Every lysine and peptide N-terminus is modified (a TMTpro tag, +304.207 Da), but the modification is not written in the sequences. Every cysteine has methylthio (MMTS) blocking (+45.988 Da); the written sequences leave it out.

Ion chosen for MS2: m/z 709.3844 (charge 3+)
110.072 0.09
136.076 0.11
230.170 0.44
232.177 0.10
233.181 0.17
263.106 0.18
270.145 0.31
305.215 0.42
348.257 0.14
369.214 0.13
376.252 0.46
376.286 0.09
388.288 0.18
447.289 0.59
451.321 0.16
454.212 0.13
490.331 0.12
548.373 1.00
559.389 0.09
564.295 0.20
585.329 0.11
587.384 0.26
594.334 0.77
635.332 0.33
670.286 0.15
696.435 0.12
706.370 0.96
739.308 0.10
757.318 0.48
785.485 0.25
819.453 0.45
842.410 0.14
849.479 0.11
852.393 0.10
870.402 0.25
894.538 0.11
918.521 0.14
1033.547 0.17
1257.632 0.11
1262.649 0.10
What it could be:
1. SGDAAIVEMVPGKPM(ox) | 0.98
Mods: oxidation on M15
Chemical formula: C80[13C]14H158N18[15N]4O28S2
Theoretical neutral mass: 2125.1408 Da
Precursor error: -4.5 ppm
Matched intensity: 32%
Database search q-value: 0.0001
Species: Homo sapiens
Precursor neutral mass: 2125.131 Da
Ion assignments:
- y2, 263.106
- y5, 849.479
- b3, 564.295
- b4, 635.332
- b5, 706.370
- b6, 819.453
- b7, 918.521
- y5-CH4SO, 785.485
- internal-PGK, 587.384
- tag ion, 305.215

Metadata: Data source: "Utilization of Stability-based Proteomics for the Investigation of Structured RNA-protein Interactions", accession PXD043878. The sample derives from Homo sapiens. Sample conditions: strain: LNCaP; material: nuclear lysate. The proteins had been digested by trypsin. Tandem mass spectra were obtained on Orbitrap Exploris 480 by means of HCD fragmentation.